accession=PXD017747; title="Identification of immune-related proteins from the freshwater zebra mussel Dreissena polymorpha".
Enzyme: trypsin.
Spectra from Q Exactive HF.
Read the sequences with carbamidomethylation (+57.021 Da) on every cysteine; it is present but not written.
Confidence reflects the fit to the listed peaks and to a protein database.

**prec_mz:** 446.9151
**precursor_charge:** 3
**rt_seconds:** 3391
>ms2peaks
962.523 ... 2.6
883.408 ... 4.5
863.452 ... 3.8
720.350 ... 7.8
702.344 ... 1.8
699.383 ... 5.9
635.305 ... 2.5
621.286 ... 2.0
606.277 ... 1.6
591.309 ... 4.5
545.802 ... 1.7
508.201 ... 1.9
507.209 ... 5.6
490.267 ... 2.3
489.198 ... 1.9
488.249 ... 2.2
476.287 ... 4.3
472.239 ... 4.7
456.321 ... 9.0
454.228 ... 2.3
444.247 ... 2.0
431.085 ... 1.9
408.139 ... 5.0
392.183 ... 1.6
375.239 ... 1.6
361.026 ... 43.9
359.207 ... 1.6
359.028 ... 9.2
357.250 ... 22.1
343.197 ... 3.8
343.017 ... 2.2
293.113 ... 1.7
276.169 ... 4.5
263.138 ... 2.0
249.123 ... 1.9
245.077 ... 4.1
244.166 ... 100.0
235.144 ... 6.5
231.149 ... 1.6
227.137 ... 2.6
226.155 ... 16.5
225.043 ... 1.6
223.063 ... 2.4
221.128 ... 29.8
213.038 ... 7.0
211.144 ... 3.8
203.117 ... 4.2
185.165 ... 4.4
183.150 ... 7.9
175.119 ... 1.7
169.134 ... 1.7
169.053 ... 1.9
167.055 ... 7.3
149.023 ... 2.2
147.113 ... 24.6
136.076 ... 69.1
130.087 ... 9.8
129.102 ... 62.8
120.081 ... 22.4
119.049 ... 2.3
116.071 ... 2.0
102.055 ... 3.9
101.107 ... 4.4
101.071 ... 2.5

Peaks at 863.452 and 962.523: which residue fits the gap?
Difference 99.071, in line with valine (V) (residue mass 99.068).

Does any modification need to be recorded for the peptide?
Nope.

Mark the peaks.
147.11 y1 +K; 244.17 y2 +P; 357.25 y3 +L; 456.32 y4 +V; 863.45 y7 +DEY; 962.52 y8 +V; 545.80 y9^2 +K; 249.12 b2 +TF; 476.29 b4 +KV; 591.31 b5 +D; 720.35 b6 +E; 883.41 b7 +Y; 129.10 y1-H2O; 130.09 y1-NH3; 226.16 y2-H2O; 227.14 y2-NH3; 359.21 b3-H2O; 702.34 b6-H2O; 221.13 a2; 183.15 internal-LP-CO; 211.14 internal-LP; 235.14 internal-YV-CO; 245.08 internal-DE; 263.14 internal-YV; 276.17 internal-FK; 293.11 internal-EY; 343.20 internal-KVD; 375.24 internal-FKV; 392.18 internal-EYV; 408.14 internal-DEY; 472.24 internal-KVDE; 490.27 internal-FKVD; 507.21 internal-VDEY; 101.11 imm K; 102.06 imm E; 120.08 imm F; 136.08 imm Y

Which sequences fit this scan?
TFKVDEYVLPK
Confidence in the match: very strong

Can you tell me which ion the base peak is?
At m/z 244.166: y2, corresponding to the last 2 residues (PK), charge 1+.